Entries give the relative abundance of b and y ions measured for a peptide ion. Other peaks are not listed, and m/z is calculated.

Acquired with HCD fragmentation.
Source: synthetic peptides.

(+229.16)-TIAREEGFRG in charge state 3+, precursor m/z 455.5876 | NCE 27
336.224 17 b4^2
436.230 100 y4
444.302 33 b2
465.266 33 b6^2
493.777 17 b7^2
565.273 17 y5
567.311 33 b8^2
694.315 17 y6

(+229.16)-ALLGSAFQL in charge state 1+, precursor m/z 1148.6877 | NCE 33
260.160 5 y2
301.207 54 b1
407.229 3 y3
414.291 100 b2
527.375 79 b3
584.397 46 b4
671.429 70 b5
735.404 2 y7
742.466 67 b6
848.488 2 y8
889.534 42 b7
1017.593 29 b8

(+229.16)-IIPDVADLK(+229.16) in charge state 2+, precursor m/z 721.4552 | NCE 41
343.254 100 b1
376.276 24 y1
456.338 46 b2
489.360 51 y2
493.790 1 y7^2
604.387 12 y3
668.418 16 b4
675.424 11 y4
767.486 4 b5
774.492 16 y5
838.524 2 b6
889.519 4 y6
953.551 8 b7
986.572 35 y7
1066.635 1 b8
1099.656 6 y8

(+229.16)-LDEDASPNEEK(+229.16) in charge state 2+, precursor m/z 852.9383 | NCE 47
343.254 33 b1
376.276 38 y1
458.281 81 b2
505.318 17 y2
587.324 19 b3
634.361 8 y3
702.351 100 b4
748.404 5 y4
773.388 18 b5
845.457 14 y5
860.420 10 b6
932.489 3 y6
1003.526 2 y7
1071.516 2 b8

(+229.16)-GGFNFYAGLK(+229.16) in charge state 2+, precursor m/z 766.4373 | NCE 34
287.192 17 b1
344.213 17 b2
376.276 100 y1
489.360 23 y2
491.282 26 b3
546.381 80 y3
605.324 48 b4
617.418 60 y4
752.393 59 b5
780.482 52 y5
915.456 50 b6
927.550 21 y6
986.493 39 b7
1041.593 24 y7
1043.515 36 b8
1156.599 31 b9
1245.683 11 y9

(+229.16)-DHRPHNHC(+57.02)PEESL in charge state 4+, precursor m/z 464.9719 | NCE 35
110.071 24 imm. H
132.102 47 y1
219.134 22 y2
319.682 6 b3^2
345.197 100 b1
375.195 6 b7^3
428.539 25 b8^3
436.738 5 b5^2
460.890 3 b9^3
493.760 20 b6^2
503.904 23 b10^3
546.918 9 b11^3
562.289 89 b7^2
575.929 2 b12^3
638.357 5 b3
642.304 48 b8^2
690.831 2 b9^2
755.352 11 b10^2
819.873 3 b11^2
986.512 4 b6
1123.571 1 b7

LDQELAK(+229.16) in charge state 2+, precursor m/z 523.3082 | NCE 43
229.118 12 b2
357.177 10 b3
376.276 65 y1
447.313 100 y2
486.219 3 b4
560.397 45 y3
689.440 17 y4
817.498 1 y5
932.525 1 y6

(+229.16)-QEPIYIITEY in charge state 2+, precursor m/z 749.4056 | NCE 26
182.081 3 y1
311.124 5 y2
358.229 2 b1
412.171 9 y3
525.255 4 y4
638.340 1 y5
697.408 34 b4
860.472 100 b5
973.556 91 b6
1086.640 53 b7
1187.687 16 b8
1316.730 2 b9